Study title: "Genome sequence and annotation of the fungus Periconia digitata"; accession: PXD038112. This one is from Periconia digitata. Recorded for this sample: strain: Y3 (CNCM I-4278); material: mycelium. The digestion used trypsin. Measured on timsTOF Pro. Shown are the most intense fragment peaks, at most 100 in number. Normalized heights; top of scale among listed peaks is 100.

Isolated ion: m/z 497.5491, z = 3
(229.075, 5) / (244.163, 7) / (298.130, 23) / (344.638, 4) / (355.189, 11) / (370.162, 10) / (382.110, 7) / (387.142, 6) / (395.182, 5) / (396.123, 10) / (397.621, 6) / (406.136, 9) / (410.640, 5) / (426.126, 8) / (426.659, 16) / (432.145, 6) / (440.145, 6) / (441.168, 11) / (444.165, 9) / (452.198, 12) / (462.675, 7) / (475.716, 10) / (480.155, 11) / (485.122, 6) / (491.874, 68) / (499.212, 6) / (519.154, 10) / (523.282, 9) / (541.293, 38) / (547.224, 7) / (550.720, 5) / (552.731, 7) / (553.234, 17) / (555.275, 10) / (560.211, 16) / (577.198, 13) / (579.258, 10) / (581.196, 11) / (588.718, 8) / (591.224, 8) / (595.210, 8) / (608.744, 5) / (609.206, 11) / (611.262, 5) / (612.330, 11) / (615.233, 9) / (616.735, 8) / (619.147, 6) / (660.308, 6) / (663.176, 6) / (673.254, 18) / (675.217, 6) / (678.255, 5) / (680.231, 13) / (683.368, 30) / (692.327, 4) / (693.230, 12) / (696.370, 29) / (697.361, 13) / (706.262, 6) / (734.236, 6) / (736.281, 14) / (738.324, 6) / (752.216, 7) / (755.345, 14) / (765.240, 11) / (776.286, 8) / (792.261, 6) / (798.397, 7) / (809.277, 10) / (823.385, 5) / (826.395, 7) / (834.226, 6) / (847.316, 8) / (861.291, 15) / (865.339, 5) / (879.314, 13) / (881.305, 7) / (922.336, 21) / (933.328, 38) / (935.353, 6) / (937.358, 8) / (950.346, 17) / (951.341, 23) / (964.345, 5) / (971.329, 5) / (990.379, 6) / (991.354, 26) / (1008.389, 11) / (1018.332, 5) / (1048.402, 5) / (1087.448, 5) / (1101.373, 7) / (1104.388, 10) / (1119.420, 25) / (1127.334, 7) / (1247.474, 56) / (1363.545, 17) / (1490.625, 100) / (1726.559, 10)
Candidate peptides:
1. KEEPAAEAAPAEPK with an iron(III) ion in place of three protons (+52.911 Da) (unlocalised) (prob. 90%)
Protein match: 14-3-3 domain-containing protein (PDIGIT_LOCUS12876, A0A9W4UN16)
Organism: Periconia digitata
Peak identities:
mz,ion
244.163,y2
370.162,b3-NH3
396.123,b7-NH3^2+
491.874,parent-NH3^3+
523.282,y5-H2O
541.293,y5
550.720,b11-H2O^2+
552.731,y11^2+
555.275,b5
608.744,y12-NH3^2+
612.330,y6
615.233,b12-H2O^2+
673.254,y13-NH3^2+
683.368,y7
847.316,y8-H2O
861.291,b8-H2O
865.339,y8
879.314,b8
933.328,b9-NH3
950.346,b9
990.379,y10-NH3
1087.448,y11-NH3
1247.474,b12
1490.625,parent